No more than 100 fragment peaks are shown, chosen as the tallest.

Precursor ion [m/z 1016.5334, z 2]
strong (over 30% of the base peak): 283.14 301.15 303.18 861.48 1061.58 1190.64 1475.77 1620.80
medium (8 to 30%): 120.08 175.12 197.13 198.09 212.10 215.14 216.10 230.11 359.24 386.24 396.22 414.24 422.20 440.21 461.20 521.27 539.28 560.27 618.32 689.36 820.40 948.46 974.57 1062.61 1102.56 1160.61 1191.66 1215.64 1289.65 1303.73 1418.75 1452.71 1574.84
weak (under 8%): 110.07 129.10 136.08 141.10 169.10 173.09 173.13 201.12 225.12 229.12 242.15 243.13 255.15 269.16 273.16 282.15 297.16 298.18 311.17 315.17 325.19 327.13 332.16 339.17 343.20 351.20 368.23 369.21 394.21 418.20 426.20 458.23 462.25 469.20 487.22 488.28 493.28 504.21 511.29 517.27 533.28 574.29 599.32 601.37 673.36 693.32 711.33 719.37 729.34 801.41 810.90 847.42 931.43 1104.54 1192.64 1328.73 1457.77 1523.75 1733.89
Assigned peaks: 175.12 y1; 359.24 y3; 488.28 y4; 601.37 y5; 861.48 y7; 974.57 y8; 1190.64 y10; 1303.73 y11; 1418.75 y12; 1475.77 y13; 1574.84 y14; 243.13 b2; 458.23 b5; 729.34 b8; 1457.77 y13-H2O; 225.12 b2-H2O; 282.15 b3-H2O; 339.17 b4-H2O; 440.21 b5-H2O; 539.28 b6-H2O; 711.33 b8-H2O; 215.14 a2; 198.09 int. GGT-H2O; 216.10 int. GGT; 298.18 int. SLP; 315.17 int. GGTV; 574.29 int. PYLEA; 136.08 immonium Y
Candidates:
1) EIGGTVGDIESLPYLEAIR: almost certain, 99%
Elemental formula: C90H146N22O31 | Monoisotopic mass: 2031.0524 Da | Explained intensity: 33% | Backbone bonds with an ion: 12 of 18 | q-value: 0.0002 | Neutral mass: 2031.052 Da | Order not shown by the fragments: E1-I2, G3-T5, E10-S11, P13-Y14, A17-I18

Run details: Peptides were generated by digestion with trypsin. Spectra were recorded on Orbitrap Exploris 480 using HCD fragmentation.